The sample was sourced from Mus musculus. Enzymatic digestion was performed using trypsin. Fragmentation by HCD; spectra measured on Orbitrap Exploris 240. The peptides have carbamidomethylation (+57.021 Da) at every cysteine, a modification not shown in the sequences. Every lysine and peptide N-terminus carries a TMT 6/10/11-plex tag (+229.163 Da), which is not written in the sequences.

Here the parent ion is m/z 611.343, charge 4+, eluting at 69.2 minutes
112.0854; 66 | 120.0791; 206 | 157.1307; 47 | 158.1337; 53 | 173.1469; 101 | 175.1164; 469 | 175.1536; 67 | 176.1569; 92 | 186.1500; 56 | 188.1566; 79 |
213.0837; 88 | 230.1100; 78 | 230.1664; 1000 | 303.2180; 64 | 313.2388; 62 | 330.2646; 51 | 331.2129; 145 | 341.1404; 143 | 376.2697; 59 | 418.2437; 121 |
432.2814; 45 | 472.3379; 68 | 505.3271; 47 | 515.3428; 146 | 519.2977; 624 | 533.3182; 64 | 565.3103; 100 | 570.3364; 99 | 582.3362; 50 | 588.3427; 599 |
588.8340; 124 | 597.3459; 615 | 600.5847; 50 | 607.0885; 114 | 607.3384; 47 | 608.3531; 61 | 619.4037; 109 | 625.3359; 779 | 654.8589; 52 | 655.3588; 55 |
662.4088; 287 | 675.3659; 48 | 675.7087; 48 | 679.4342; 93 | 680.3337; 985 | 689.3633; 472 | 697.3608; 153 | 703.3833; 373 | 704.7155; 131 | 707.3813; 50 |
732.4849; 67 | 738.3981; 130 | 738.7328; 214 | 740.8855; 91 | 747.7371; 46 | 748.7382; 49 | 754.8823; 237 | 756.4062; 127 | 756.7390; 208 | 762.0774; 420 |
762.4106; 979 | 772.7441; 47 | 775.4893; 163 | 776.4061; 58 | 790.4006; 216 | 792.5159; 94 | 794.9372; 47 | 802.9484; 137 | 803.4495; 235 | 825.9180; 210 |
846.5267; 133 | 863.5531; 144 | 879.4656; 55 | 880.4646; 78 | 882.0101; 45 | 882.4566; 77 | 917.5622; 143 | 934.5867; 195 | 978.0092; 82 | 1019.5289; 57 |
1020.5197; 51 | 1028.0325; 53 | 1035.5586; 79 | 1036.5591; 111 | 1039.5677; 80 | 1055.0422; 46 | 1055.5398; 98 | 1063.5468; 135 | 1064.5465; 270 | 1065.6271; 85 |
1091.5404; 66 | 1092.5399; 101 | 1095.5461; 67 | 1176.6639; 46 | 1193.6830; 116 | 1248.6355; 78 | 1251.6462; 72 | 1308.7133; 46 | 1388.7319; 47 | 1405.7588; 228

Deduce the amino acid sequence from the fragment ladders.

The precursor sits at m/z 611.343 with charge 4+, so the neutral mass is 2441.343 Da.

y series, C-terminal residue first, counted from water plus a proton (19.018):
y1 175.1164: +156.0986 = R
y3 679.4342: +504.3178 = a mass that would fit F + K(+229.16)
y4 792.5159: +113.0817 = L/I
y5 863.5531: +71.0372 = A
y6 934.5867: +71.0336 = A
y7 1065.6271: +131.0404 = M
y8 1193.6830: +128.0559 = Q
y9 1308.7133: +115.0303 = D
y10 1405.7588: +97.0455 = P
Spacing between the final y ion and MH+: 1036.59 = residues left unassigned

b ladder as read from the N-terminus, with a proton (1.007) as the base:
b1 331.2129: +330.2056 = T with the terminal +229.16
b2 418.2437: +87.0308 = S
b3 565.3103: +147.0666 = F
b4 680.3337: +115.0234 = D

The complement of y 1405.7588 lies 357.26 from b 680.3337: K(+229.16)

From these steps alone: TSFDKPDQMAAL{504.3178}R. I and L are not distinguished.

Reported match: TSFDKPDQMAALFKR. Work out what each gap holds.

FK(+229.16) weighs 504.326, for the gap of 504.3178.
The whole peptide comes to 2441.371 Da, against 2441.343 measured.

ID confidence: 0.99
Annotated peaks: Imm-R-NH3 = 112.0854, Imm-F = 120.0791, y1 = 175.1164, PD internal = 213.0837, tag ion = 230.1664, a1 = 303.2180, b1 = 331.2129, PDQ internal = 341.1404, b2 = 418.2437, y5 2+ = 432.2814, FK internal = 505.3271, y2-NH3 = 515.3428, b5 2+ = 519.2977, y7 2+ = 533.3182, b3 = 565.3103, DKP internal = 570.3364, y11 3+ = 588.3427, y8-NH3 2+ = 588.8340, y8 2+ = 597.3459, parent-NH3 4+ = 607.0885, parent-NH3 4+ isotope = 607.3384, b7 2+ = 625.3359, y9 2+ = 654.8589, y9 2+ isotope = 655.3588, y3-NH3 = 662.4088, y13 3+ = 675.7087, y3 = 679.4342, b4 = 680.3337, b8 2+ = 689.3633, y10 2+ = 703.3833, y14 3+ = 704.7155, SFDK internal = 707.3813, b9 2+ = 754.8823, y4-NH3 = 775.4893, b10 2+ = 790.4006, y4 = 792.5159, b11 2+ = 825.9180, y5-NH3 = 846.5267, y5 = 863.5531, y11 2+ = 882.0101, b12 2+ = 882.4566, y6-NH3 = 917.5622, y6 = 934.5867, y7 = 1065.6271, y8-NH3 = 1176.6639, y8 = 1193.6830, y9 = 1308.7133, y10-NH3 = 1388.7319, y10 = 1405.7588